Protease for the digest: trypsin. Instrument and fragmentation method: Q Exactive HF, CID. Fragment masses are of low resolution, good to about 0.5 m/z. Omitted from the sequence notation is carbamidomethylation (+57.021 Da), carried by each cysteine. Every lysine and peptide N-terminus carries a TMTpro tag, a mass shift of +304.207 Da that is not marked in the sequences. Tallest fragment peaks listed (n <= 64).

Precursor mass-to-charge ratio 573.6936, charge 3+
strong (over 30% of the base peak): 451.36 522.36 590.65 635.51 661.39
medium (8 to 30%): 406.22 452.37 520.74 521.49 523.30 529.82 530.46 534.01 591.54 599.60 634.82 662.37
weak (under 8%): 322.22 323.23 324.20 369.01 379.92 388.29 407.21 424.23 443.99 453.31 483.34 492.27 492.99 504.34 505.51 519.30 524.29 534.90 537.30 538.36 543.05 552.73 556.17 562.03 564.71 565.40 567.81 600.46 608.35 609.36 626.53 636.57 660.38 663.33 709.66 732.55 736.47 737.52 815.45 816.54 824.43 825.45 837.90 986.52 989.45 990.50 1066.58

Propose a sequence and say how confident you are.
  SLGVPGPATLAK, high

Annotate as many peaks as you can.
451.36 [y1 +K], 522.36 [y2 +A], 635.51 [y3 +L], 736.47 [y4 +T], 529.82 [y8^2], 661.39 [b4], 815.45 [b6 +PG], 492.27 [b8^2 +PA], 599.60 [b10^2 +TL], 634.82 [b11^2 +A], 520.74 [y8-H2O^2], 483.34 [b8-H2O^2], 534.01 [b9-H2O^2], 590.65 [b10-H2O^2], 452.37 [y1+i], 523.30 [y2+i], 636.57 [y3+i], 662.37 [b4+i], 737.52 [y4+i], 816.54 [b6+i]

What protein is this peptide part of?
FLYWCH family member 2 (FLYWCH2, Q96CP2), residues 67 to 78.